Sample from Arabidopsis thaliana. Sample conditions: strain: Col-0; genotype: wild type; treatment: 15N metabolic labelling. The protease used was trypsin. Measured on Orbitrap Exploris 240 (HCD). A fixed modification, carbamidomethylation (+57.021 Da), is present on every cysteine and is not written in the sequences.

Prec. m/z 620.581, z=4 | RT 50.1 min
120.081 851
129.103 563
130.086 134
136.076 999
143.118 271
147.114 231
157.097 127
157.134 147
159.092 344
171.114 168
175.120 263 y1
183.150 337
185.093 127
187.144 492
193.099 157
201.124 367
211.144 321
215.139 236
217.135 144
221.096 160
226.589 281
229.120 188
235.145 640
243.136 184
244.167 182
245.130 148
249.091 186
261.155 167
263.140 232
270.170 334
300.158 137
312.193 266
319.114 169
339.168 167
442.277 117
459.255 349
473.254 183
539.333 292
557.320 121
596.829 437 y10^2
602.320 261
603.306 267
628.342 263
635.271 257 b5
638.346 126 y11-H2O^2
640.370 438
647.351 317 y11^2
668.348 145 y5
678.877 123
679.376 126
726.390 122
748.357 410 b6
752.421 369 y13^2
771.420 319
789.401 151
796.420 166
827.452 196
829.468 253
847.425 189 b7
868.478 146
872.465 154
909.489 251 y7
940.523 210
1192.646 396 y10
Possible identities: {"M(ox)KETEIVEPLTPSVLQNLEHR": "99%"}
Formula: C107H179N29O36S; Calculated monoisotopic mass: 2478.2788 Da; Bonds covered: 9 of 20; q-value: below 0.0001